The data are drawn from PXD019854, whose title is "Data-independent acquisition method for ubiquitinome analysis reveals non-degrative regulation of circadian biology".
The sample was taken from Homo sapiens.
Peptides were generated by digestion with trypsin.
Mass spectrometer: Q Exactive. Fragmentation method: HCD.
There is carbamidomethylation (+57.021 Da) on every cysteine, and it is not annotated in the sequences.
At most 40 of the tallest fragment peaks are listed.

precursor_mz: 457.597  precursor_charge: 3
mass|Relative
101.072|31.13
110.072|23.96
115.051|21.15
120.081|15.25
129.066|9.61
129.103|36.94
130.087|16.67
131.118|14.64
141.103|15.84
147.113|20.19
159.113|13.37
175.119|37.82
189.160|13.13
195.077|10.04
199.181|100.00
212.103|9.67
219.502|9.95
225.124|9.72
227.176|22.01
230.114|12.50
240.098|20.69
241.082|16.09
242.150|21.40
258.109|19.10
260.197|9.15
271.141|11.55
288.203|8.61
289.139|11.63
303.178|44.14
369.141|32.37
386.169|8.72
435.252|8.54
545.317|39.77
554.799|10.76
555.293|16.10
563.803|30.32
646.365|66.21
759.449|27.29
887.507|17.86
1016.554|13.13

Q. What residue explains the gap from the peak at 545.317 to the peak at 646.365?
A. The separation is 101.048, consistent with threonine (T) at residue mass 101.048.

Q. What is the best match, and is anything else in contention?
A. LLQEQLTK[GG]QR (high, 99%)

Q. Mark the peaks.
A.
175.119	y1
303.178	y2
545.317	y3
646.365	y4
759.449	y5
887.507	y6
1016.554	y7
227.176	b2
435.252	y6-H2O++
563.803	y8-H2O++
199.181	a2
230.114	internal QE-CO
240.098	internal QE-H2O
242.150	internal LQ
258.109	internal QE
386.169	internal QEQ
101.072	Q immonium

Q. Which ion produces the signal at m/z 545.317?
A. For m/z 545.317, the assignment is y3: the last 3 residues (KQR), charge 1+.